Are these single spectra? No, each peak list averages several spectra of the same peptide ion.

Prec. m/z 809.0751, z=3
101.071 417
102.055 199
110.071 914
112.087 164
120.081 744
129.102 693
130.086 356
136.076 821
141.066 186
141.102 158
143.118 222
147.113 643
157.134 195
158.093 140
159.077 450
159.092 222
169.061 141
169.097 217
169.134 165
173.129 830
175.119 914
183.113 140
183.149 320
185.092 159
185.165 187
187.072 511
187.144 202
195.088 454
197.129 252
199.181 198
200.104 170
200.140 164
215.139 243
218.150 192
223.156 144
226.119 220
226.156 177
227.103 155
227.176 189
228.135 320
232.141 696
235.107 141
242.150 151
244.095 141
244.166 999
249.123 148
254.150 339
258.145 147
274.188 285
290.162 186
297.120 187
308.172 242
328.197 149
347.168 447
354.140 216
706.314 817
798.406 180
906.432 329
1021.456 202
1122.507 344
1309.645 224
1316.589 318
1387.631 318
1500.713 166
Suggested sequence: ASIGQGAGGLLLAGHTDTVPFDDGR
Confidence: probable, 90%
Chemical formula: C104H165N31O36
Explained intensity: 53%
Cleavages seen: 11 of 24
Protein match: Acetylornithine deacetylase (argE, P23908)
Peak labels:
101.071 417 imm(Q)
102.055 199 ?
110.071 914 imm(H)
112.087 164 imm(R-NH3)
120.081 744 imm(F)
129.102 693 ?
130.086 356 ?
136.076 821 ?
141.066 186 b2-H2O
141.102 158 ?
143.118 222 ?
147.113 643 ?
157.134 195 ?
158.093 140 y1-NH3
159.077 450 b2
159.092 222 ?
169.061 141 ?
169.097 217 ?
169.134 165 internal-VP-CO
173.129 830 ?
175.119 914 y1
183.113 140 ?
183.149 320 ?
185.092 159 ?
185.165 187 ?
187.072 511 ?
187.144 202 ?
195.088 454 internal-GH
197.129 252 internal-VP
199.181 198 internal-LL-CO
200.104 170 ?
200.140 164 ?
215.139 243 ?
218.150 192 ?
223.156 144 ?
226.119 220 ?
226.156 177 ?
227.103 155 ?
227.176 189 internal-LL
228.135 320 internal-GGL
232.141 696 y2
235.107 141 ?
242.150 151 internal-LAG
244.095 141 ?
244.166 999 a3
249.123 148 ?
254.150 339 b3-H2O
258.145 147 internal-SIG
274.188 285 ?
290.162 186 ?
297.120 187 ?
308.172 242 ?
328.197 149 ?
347.168 447 y3
354.140 216 internal-HTD
706.314 817 y6
798.406 180 ?
906.432 329 y8
1021.456 202 y9
1122.507 344 y10
1309.645 224 ?
1316.589 318 y12
1387.631 318 y13
1500.713 166 y14

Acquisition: The biological source of the sample is Escherichia coli. Tandem mass spectra were obtained by HCD.